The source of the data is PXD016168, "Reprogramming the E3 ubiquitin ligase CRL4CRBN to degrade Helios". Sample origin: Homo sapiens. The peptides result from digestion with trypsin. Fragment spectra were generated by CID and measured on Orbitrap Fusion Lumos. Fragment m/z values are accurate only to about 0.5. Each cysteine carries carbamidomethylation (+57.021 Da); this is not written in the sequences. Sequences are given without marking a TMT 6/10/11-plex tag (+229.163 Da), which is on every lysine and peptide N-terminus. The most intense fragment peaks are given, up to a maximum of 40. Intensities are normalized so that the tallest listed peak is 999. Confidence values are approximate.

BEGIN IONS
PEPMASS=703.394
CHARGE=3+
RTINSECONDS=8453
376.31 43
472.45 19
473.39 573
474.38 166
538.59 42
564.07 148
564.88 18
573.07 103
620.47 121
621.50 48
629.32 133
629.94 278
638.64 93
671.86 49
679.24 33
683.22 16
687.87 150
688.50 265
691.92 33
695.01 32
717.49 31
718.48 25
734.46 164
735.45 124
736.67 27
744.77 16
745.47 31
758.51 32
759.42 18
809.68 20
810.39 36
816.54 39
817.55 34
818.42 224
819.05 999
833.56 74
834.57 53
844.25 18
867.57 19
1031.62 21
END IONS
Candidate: ELQSASETSLVNFPK - 99%
PTMs: only the fixed ones
Theoretical neutral mass: 2107.1567 Da
Protein match: Chromodomain-helicase-DNA-binding protein 9 (CHD9, Q3L8U1)
Protein positions: 2388-2402
Order not fixed by the main ion series: E1-L2, Q3-A5, S6-L10
Ions assigned: 376.31: y(1)+, 473.39: y(2)+, 620.47: y(3)+, 734.46: y(4)+, 833.56: y(5)+, 819.05: y(13)++, 758.51: b(5)+, 638.64: b(10)++, 687.87: b(11)++, 818.42: b(13)++, 717.49: y(4)-NH3+, 816.54: y(5)-NH3+, 573.07: b(9)-H2O++, 629.32: b(10)-H2O++, 474.38: y(2)+ 13C, 621.50: y(3)+ 13C, 759.42: b(5)+ 13C